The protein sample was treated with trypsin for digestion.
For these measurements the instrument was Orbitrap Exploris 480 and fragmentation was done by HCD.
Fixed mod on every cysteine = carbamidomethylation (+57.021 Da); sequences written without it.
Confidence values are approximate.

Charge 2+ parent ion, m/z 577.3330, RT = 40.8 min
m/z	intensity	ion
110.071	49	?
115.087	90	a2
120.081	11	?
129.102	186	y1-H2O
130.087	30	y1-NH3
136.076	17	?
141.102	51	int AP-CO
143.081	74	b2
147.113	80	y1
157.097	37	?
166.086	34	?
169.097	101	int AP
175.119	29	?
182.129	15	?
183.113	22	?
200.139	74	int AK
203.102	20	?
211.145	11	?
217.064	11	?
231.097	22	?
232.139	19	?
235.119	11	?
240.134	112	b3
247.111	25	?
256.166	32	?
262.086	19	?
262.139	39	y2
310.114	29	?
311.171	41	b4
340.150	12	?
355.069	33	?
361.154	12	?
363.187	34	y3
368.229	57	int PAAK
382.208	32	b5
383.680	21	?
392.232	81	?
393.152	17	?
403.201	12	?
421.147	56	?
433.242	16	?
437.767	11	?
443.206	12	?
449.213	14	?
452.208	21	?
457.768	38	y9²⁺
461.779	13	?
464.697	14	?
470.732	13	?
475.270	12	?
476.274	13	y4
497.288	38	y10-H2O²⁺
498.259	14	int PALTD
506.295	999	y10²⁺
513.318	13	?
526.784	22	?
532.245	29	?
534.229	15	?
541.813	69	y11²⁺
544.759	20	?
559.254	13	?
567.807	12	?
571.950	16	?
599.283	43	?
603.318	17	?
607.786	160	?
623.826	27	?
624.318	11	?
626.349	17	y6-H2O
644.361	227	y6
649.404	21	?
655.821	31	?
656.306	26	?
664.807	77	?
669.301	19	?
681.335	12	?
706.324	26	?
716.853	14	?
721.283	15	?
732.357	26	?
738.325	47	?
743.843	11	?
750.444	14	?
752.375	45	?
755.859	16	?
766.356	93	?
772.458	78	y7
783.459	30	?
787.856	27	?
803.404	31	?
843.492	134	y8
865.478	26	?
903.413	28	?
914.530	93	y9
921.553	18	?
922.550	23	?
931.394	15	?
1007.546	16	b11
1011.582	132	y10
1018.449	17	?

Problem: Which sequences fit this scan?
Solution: AAPAAKPALTDK, near certain

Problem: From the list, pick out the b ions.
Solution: b2, b3, b4, b5 and b11.